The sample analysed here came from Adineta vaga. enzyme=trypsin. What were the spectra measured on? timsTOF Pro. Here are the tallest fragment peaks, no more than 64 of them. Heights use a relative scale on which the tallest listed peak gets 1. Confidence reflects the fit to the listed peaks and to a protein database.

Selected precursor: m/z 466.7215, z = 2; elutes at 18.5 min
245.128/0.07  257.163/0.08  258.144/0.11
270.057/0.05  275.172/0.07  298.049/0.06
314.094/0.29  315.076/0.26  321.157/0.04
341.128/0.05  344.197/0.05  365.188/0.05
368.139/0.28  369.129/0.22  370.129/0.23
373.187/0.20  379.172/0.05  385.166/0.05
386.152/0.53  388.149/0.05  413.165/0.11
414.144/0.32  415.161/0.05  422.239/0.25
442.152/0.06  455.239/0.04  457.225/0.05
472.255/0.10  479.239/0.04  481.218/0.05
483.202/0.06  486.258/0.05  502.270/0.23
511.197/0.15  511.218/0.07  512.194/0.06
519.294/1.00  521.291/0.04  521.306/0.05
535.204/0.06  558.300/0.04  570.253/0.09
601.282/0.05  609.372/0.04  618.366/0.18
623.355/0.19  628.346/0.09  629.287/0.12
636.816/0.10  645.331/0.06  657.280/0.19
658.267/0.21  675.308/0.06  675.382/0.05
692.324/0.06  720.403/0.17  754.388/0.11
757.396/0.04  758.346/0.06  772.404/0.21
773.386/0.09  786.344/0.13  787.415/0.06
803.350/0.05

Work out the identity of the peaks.
257.163 -> y2-H2O, 258.144 -> y2-NH3, 275.172 -> y2, 298.049 -> b3-NH3, 315.076 -> b3, 344.197 -> int(VPF), 373.187 -> int(PFQ), 386.152 -> a4, 414.144 -> b4, 422.239 -> y3, 472.255 -> int(VPFQ), 483.202 -> a5, 502.270 -> y4-NH3, 511.197 -> b5, 519.294 -> y4, 618.366 -> y5, 658.267 -> b6, 675.382 -> y6, 772.404 -> y7

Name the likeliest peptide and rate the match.
C[Carbamidomethyl]N[Ammonia-loss]GVPFQK
Probability correct: 0.90
Other candidates: none found

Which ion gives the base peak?
At m/z 519.294 the ion is y4, which denotes the last 4 residues (PFQK), charge 1+.

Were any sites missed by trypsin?
No missed sites.

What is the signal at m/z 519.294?
m/z 519.294 is y4: the last 4 residues (PFQK), charge 1+.

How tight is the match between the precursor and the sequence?
Calculated m/z: 466.7184; error: +6.7 ppm.